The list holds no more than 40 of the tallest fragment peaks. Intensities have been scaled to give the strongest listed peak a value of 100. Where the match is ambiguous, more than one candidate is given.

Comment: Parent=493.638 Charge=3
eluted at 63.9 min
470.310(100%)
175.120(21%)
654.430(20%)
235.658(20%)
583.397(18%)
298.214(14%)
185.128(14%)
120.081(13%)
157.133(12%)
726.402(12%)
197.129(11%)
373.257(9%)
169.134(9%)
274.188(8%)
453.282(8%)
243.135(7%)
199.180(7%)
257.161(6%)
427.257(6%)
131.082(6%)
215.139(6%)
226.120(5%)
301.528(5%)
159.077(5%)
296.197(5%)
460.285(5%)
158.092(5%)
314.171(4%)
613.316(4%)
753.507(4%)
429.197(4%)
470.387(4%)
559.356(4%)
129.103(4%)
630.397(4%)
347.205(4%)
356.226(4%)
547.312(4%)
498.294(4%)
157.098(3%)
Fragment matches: a2 = 157.133, y1-NH3 = 158.092, internal PV-CO = 169.134, y1 = 175.120, b2 = 185.128, internal PV = 197.129, internal LE-CO = 215.139, y4^2 = 235.658, internal LE = 243.135, y2-NH3 = 257.161, y2 = 274.188, internal PVV = 296.197, b3 = 298.214, internal LEA = 314.171, y3-NH3 = 356.226, y3 = 373.257, internal ALLE = 427.257, internal LEAD = 429.197, y4-NH3 = 453.282, y4 = 470.310, y5 = 583.397, y6 = 654.430, b7 = 726.402, y7 = 753.507
Match: IALLEADVALPVVR
Confidence in the match: firm
Modified residues: none
Elemental formula: C68H119N17O19
Calculated mass: 1477.8868 Da
Share of listed intensity explained: 80%
Taxon: Streptomyces peucetius
Measured neutral mass: 1477.892 Da
Order taken from the database: I1-A2, L4-D7

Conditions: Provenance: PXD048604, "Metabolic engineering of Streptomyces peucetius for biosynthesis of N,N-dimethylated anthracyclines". In terms of species, the sample is from Streptomyces peucetius subsp. caesius. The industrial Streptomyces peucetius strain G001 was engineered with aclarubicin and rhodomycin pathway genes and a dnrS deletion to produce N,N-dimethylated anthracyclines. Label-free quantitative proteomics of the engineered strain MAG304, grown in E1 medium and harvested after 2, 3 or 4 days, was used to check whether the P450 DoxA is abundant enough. For digestion, trypsin was used. MS2 spectra: HCD, acquired on Q Exactive HF.